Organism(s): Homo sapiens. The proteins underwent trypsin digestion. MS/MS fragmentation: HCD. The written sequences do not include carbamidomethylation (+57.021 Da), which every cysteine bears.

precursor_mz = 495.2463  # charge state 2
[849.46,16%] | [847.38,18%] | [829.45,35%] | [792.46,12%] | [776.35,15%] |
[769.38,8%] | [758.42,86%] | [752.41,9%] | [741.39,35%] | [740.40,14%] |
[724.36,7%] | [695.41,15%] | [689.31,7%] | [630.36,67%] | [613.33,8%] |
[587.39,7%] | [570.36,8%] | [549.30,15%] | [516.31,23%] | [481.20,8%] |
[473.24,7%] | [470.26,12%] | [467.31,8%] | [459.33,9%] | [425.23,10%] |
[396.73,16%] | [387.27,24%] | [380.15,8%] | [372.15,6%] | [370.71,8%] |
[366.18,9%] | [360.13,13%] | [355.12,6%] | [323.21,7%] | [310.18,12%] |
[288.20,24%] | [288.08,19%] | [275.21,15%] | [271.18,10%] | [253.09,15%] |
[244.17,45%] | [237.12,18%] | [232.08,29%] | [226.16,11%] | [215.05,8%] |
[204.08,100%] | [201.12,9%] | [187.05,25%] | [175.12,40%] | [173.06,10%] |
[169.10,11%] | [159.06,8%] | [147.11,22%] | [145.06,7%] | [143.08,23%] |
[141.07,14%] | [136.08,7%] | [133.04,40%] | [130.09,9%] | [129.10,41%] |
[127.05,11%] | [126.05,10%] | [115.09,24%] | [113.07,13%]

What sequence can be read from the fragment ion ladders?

A neutral mass of 988.478 Da follows from the precursor at m/z 495.2463 with charge 2+.

y series, reading in from the C-terminus, initial value water plus a proton (19.018):
y1 175.12: +156.10 = R
y2 288.20: +113.08 = L/I
y3 387.27: +99.07 = V
y4 516.31: +129.04 = E
y5 630.36: +114.05 = N
y6 758.42: +128.06 = Q
y7 829.45: +71.03 = A
Subtract the last y ion from the whole peptide (MH+): 160.04 = C(+57.02)

b ladder as read from the N-terminus, with a proton (1.007) as the base:
b2 232.08: +231.07 = perhaps A + C(+57.02) (order unknown)
b3 360.13: +128.05 = Q

matched_peptide = CAQNEVLR; calculated_mass = 988.476 Da. The mass differences alone cannot distinguish L from I.

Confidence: 0.99
Peaks accounted for: 204.08 is a(2) | 758.42 is y(6) | 630.36 is y(5) | 175.12 is y(1) | 133.04 is a(1) | 829.45 is y(7) | 741.39 is y(6)-NH3 | 232.08 is b(2) | 387.27 is y(3) | 288.20 is y(2) | 516.31 is y(4) | 740.40 is y(6)-H2O | 360.13 is b(3) | 271.18 is y(2)-NH3 | 370.71 is y(6)-H2O^2 | 613.33 is y(5)-NH3 | 372.15 is int QNE